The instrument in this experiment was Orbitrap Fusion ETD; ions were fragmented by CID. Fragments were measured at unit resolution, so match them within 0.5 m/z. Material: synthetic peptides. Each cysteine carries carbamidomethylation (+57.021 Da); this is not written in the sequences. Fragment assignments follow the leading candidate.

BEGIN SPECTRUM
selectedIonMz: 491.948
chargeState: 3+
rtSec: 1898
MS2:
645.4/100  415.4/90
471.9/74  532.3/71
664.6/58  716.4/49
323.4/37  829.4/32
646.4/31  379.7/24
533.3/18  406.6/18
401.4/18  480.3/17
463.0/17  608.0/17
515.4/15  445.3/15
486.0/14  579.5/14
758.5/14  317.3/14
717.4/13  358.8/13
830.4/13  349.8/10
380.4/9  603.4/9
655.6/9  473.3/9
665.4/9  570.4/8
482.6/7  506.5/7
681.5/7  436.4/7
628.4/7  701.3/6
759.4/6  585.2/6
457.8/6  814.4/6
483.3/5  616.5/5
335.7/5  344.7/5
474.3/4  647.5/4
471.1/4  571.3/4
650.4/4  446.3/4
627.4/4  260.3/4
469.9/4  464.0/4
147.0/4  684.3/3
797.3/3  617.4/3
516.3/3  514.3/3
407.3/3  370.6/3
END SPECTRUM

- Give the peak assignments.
  147.0 -> y1, 260.3 -> y2, 317.3 -> y3, 445.3 -> y4, 532.3 -> y5, 645.4 -> y6, 323.4 -> y6(2+), 758.5 -> y7, 379.7 -> y7(2+), 436.4 -> y8(2+), 480.3 -> y9(2+), 603.4 -> b6, 716.4 -> b7, 358.8 -> b7(2+), 829.4 -> b8, 415.4 -> b8(2+), 471.9 -> b9(2+), 515.4 -> b10(2+), 579.5 -> b11(2+), 608.0 -> b12(2+), 664.6 -> b13(2+), 514.3 -> y5-H2O, 627.4 -> y6-H2O, 628.4 -> y6-NH3, 349.8 -> b7-H2O(2+), 570.4 -> b11-H2O(2+), 655.6 -> b13-H2O(2+), 486.0 -> p-H2O(3+), 446.3 -> y4 iso1, 533.3 -> y5 iso1, 646.4 -> y6 iso1, 717.4 -> b7 iso1, 759.4 -> y7 iso1, 830.4 -> b8 iso1

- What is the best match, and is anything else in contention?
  {"KSNEGSLLISQGLK": 0.99}

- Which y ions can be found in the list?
  y1, y2, y3, y4, y5, y6, y7, y8 and y9.

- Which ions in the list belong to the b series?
  b6, b7, b8, b9, b10, b11, b12 and b13.